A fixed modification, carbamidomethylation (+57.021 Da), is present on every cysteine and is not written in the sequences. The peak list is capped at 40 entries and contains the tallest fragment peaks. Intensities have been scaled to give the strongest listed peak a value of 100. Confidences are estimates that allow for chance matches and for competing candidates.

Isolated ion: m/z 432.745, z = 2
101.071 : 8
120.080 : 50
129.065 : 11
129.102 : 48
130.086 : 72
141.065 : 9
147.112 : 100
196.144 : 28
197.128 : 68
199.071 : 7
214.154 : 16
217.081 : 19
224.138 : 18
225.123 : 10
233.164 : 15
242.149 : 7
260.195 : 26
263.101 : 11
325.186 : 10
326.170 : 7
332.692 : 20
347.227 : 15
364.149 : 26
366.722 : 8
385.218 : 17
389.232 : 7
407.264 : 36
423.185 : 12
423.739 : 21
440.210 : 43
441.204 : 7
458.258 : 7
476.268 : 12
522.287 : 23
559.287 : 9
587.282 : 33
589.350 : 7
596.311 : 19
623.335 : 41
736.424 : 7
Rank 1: QITDFIK
Confidence in the match: secure, 99%
Formula: C40H65N9O12; Share of listed intensity explained: 70%; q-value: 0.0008; Measured neutral mass: 863.475 Da
Peak identities:
m/z 101.071: a1+
m/z 120.080: imm. F
m/z 129.102: y1-H2O+
m/z 130.086: y1-NH3+
m/z 147.112: y1+
m/z 199.071: internal-TD-H2O
m/z 214.154: a2+
m/z 217.081: internal-TD
m/z 224.138: b2-H2O+
m/z 225.123: b2-NH3+
m/z 242.149: b2+
m/z 260.195: y2+
m/z 263.101: internal-DF
m/z 325.186: b3-H2O+
m/z 326.170: b3-NH3+
m/z 364.149: internal-TDF
m/z 407.264: y3+
m/z 423.739: precursor-H2O++
m/z 440.210: b4-H2O+
m/z 522.287: y4+
m/z 587.282: b5-H2O+
m/z 623.335: y5+
m/z 736.424: y6+

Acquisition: Digestion was done with trypsin. The fragmentation method was HCD, and the measurements were made on Q Exactive.